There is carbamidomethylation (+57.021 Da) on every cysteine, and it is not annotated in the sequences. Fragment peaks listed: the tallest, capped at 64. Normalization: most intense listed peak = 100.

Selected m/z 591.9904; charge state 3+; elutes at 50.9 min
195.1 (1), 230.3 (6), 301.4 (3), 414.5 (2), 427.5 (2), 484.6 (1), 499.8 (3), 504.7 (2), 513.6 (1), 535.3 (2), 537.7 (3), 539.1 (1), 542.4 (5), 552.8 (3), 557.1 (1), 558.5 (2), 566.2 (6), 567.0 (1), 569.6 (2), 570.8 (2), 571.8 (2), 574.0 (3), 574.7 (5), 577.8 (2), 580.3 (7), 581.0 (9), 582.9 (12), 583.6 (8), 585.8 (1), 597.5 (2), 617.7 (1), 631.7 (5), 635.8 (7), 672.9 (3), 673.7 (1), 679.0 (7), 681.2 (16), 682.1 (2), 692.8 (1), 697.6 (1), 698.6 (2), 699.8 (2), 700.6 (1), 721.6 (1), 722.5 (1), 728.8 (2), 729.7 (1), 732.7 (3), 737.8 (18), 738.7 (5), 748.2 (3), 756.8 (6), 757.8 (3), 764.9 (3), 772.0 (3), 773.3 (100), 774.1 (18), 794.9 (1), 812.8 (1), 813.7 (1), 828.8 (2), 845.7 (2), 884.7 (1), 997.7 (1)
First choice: TQAIVCQQLDLTHLK(+6) - 99%
Explained intensity: 46%; Neutral mass: 1772.949 Da; Order taken from the database: T1-Q2, C6-L9, D10-K15
What each peak is: {"732.7": "y6", "631.7": "y10^2", "681.2": "y11^2", "737.8": "y12^2", "773.3": "y13^2", "230.3": "b2", "301.4": "b3"}

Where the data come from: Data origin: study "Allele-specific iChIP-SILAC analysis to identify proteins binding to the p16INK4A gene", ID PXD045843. The origin of the sample is Homo sapiens. Sample details: strain: HCT116; material: cells; treatment: anti-FLAG immunoprecipitation (iChIP of p16INK4A locus). Digestion protease: trypsin. These are CID spectra acquired on LTQ Orbitrap Velos. Low-resolution MS/MS; allow 0.5 m/z on fragment masses.